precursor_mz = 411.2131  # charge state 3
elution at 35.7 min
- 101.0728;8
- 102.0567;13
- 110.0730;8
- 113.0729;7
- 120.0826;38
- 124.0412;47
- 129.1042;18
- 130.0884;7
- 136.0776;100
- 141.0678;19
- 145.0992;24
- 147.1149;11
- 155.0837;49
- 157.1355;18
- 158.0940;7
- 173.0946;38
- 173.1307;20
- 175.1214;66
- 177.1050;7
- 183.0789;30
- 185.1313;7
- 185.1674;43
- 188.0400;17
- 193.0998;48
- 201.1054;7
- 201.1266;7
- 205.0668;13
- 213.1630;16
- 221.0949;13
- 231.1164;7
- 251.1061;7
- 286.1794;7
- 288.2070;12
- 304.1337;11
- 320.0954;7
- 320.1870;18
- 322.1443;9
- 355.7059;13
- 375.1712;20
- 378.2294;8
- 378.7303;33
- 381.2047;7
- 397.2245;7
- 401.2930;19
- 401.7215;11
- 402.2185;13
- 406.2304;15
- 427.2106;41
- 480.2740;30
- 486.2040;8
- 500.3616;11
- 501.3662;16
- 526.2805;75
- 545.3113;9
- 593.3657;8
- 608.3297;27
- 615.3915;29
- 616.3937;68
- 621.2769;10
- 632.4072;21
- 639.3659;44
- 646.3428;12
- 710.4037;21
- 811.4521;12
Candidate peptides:
#1 EAGYTAIVS[Formyl]HR: 90%
Mods: formylation on S9; Precursor error: +14.7 ppm; Explained intensity: 39%; Cleavages seen: 6 of 10; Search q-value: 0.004
Peak identities: 136.0776 = imm Y, 526.2805 = y4, 175.1214 = y1, 639.3659 = y5, 427.2106 = y3, 173.0946 = a2, 183.0789 = b2-H2O, 710.4037 = y6, 320.1870 = y5(2+), 406.2304 = y7(2+), 102.0567 = a1, 355.7059 = y6(2+), 811.4521 = y7, 304.1337 = GYT-H2O internal, 322.1443 = GYT internal, 110.0730 = imm H, 158.0940 = y1-NH3, 286.1794 = TAI internal, 397.2245 = y7-H2O(2+)

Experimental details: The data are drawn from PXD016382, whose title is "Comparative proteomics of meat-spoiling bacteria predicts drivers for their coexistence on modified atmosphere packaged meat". Sample details: material: bacterial cells; medium: meat simulation medium; time: exponential growth phase. The enzyme used for digestion was trypsin. The fragmentation method was HCD, and the measurements were made on Q Exactive HF-X.